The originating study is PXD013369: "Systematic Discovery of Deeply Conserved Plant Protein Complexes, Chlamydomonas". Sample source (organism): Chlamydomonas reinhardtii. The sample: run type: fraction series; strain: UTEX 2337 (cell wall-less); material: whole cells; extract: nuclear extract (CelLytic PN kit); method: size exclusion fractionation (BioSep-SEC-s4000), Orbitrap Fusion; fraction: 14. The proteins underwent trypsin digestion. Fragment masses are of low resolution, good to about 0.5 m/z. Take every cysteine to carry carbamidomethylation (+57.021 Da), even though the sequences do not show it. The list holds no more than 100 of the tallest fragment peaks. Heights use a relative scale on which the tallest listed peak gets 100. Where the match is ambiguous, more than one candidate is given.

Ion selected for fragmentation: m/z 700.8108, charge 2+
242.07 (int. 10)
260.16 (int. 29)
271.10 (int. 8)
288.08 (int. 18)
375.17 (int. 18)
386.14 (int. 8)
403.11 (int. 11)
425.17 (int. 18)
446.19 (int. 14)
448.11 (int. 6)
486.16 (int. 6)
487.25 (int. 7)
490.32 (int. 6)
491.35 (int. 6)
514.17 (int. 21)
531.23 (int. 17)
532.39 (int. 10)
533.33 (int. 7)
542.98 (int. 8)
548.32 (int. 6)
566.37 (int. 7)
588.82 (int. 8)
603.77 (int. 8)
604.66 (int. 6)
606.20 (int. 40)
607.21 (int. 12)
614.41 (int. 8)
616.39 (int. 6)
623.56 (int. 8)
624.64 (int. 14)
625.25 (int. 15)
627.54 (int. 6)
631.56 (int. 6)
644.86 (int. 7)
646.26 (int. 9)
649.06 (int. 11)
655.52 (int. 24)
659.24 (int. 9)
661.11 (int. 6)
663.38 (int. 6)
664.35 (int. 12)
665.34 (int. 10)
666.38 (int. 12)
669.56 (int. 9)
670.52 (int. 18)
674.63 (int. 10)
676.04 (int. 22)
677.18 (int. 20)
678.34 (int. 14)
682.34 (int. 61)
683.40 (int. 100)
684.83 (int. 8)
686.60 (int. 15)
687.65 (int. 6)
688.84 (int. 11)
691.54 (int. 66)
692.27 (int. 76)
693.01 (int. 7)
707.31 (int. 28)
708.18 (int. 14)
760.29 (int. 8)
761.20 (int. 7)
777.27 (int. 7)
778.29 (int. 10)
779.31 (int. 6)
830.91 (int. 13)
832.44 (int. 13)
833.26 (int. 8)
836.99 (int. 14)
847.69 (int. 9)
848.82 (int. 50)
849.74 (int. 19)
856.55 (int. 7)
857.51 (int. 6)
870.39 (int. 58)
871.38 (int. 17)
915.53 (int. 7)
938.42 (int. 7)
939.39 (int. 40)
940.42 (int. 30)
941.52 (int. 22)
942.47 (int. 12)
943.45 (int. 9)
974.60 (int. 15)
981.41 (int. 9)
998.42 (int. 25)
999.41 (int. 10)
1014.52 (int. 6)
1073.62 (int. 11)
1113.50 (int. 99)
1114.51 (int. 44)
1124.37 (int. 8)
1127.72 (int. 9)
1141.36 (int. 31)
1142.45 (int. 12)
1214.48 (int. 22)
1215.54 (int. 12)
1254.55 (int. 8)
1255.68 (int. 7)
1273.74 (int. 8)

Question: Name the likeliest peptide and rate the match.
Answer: WTDQYTCADLK (confidence 99%)

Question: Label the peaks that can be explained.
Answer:
y9: 1113.50
precursor-18^2: 691.54
y7: 870.39
y9 13C: 1114.51
y5: 606.20
b9: 1141.36
y2: 260.16
y6: 707.31
y8: 998.42
y10: 1214.48
b4-17: 514.17
b2: 288.08
y3 or a3: 375.17
y7 13C: 871.38
b4: 531.23
y4: 446.19
y6 13C: 708.18
y5 13C: 607.21
b9 13C: 1142.45
y10 13C: 1215.54
b3: 403.11
b6-17: 778.29
y8 13C: 999.41
y2-18: 242.07
y8-17: 981.41
b10: 1254.55
b9-17: 1124.37
b10 13C: 1255.68
b7-17: 938.42
b6-18: 777.27
b6-17 13C: 779.31